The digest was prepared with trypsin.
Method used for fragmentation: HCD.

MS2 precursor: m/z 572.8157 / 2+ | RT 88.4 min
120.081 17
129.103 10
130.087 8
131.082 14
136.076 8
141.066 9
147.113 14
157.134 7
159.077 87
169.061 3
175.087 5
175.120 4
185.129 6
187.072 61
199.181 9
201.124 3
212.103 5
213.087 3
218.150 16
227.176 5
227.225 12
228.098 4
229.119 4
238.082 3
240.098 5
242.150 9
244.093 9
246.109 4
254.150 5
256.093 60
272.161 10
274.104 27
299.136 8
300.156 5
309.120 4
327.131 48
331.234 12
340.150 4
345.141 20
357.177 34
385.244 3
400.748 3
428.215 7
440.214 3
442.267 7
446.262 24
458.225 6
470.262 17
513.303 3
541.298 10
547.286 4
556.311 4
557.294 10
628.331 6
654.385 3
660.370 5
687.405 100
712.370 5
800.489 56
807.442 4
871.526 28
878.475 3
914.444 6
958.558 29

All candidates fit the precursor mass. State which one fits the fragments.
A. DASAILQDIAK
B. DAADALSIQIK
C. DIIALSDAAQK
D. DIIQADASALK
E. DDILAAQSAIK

Option A, DASAILQDIAK.

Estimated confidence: very high
Peak assignments: 129.10 -> y(1)-H2O+, 130.09 -> y(1)-NH3+, 147.11 -> y(1)+, 157.13 -> AI-CO internal, 159.08 -> a(2)+, 169.06 -> b(2)-H2O+, 185.13 -> AI internal, 187.07 -> b(2)+, 199.18 -> IL-CO internal, 201.12 -> y(2)-NH3+, 218.15 -> y(2)+, 227.18 -> IL internal, 229.12 -> DI internal, 242.15 -> LQ internal, 244.09 -> QD internal, 246.11 -> a(3)+, 254.15 -> SAI-H2O internal, 256.09 -> b(3)-H2O+, 272.16 -> SAI internal, 274.10 -> b(3)+, 300.16 -> DIA internal, 327.13 -> b(4)-H2O+, 331.23 -> y(3)+, 345.14 -> b(4)+, 357.18 -> LQD internal, 385.24 -> SAIL internal, 400.75 -> y(7)++, 428.22 -> QDIA internal, 440.21 -> b(5)-H2O+, 446.26 -> y(4)+, 458.23 -> b(5)+, 470.26 -> ILQD internal, 556.31 -> y(5)-H2O+, 557.29 -> y(5)-NH3+, 687.41 -> y(6)+, 800.49 -> y(7)+, 871.53 -> y(8)+, 958.56 -> y(9)+